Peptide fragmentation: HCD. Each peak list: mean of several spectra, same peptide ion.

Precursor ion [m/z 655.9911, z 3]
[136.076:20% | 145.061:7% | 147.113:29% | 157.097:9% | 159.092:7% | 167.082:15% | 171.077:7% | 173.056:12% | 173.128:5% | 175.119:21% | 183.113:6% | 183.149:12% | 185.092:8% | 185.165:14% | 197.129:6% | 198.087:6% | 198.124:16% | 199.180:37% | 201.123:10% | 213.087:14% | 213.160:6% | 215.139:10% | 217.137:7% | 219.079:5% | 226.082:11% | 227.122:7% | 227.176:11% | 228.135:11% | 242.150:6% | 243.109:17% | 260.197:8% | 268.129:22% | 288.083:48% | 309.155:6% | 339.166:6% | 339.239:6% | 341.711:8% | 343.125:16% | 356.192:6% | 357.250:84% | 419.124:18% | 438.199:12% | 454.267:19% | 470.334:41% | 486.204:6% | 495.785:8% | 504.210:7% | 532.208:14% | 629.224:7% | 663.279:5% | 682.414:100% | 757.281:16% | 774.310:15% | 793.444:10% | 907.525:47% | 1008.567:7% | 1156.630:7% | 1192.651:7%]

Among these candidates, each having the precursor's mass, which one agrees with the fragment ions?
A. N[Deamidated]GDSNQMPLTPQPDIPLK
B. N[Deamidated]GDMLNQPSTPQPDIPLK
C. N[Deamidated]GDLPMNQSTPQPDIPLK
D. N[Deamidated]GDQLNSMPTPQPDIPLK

Selected: B, N[Deamidated]GDMLNQPSTPQPDIPLK. Matching b and y ions: 11 for A, 15 for B, 11 for C and 11 for D.

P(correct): 99%
Fragment annotation:
a2: 145.061
y1: 147.113
PS-CO internal: 157.097
PS-H2O internal: 167.082
b2: 173.056
PS internal: 185.092
PD internal: 213.087
LN internal: 228.135
NQ internal: 243.109
y2: 260.197
b3: 288.083
y3-H2O: 339.239
y6++: 341.711
LNQ internal: 356.192
y3: 357.250
b4: 419.124
PQPD internal: 438.199
y8++: 454.267
y4: 470.334
y9-H2O++: 495.785
a5: 504.210
b5: 532.208
b6-NH3: 629.224
y6: 682.414
b7-NH3: 757.281
b7: 774.310
y7-NH3: 793.444
y8: 907.525
y9: 1008.567
y11: 1192.651